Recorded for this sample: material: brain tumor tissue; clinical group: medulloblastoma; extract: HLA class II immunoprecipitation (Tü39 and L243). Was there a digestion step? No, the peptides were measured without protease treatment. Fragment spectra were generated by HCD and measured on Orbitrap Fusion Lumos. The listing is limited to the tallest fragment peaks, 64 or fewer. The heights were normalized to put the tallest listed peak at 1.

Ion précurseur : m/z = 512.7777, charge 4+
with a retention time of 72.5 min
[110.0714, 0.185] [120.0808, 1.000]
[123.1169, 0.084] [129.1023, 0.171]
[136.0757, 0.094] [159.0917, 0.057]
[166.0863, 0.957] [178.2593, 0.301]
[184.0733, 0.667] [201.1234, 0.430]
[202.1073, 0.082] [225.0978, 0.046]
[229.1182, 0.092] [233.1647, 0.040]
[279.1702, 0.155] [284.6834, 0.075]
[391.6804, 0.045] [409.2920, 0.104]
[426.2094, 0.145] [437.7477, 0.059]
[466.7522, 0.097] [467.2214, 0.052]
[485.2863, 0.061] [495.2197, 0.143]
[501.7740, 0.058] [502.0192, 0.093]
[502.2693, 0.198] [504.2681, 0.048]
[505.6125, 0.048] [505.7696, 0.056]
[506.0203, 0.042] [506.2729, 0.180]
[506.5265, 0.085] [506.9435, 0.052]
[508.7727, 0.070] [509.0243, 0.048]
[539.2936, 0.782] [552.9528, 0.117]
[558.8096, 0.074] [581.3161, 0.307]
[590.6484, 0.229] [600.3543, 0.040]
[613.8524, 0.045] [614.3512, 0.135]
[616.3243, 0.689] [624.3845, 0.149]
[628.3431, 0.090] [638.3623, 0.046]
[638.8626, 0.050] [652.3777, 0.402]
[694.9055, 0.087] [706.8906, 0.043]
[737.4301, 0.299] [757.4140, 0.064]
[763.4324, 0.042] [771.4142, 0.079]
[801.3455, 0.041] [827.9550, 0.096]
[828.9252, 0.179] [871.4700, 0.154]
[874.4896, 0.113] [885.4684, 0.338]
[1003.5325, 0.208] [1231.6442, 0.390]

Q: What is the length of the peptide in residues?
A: Residues: 18.

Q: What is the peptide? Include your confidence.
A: DIEHPRAIALDPRDGILF
ID confidence: almost certain

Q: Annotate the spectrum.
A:
imm F	120.0808
y1	166.0863
int(PRDGI)	539.2936
b11(2+)	616.3243
a2	201.1234
int(PRDGIL)	652.3777
b11	1231.6442
b16(2+)	885.4684
b16(3+)	590.6484
b9	1003.5325
b9(2+)	502.2693
imm H	110.0714
b15(2+)	828.9252
y2	279.1702
int(PRDG)	426.2094
b4	495.2197
b15(3+)	552.9528
b8(2+)	466.7522
b2	229.1182
b17(3+)	628.3431
b10(2+)	558.8096
a4	467.2214

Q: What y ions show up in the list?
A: y1 and y2.

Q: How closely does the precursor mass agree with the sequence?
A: The error is -1.6 ppm, given a calculated m/z of 512.7785.

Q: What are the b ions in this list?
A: b2, b4, b8, b9, b10, b11, b15, b16 and b17.

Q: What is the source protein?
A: Prolow-density lipoprotein receptor-related protein 1 (LRP1, Q07954), residues 1385 to 1402.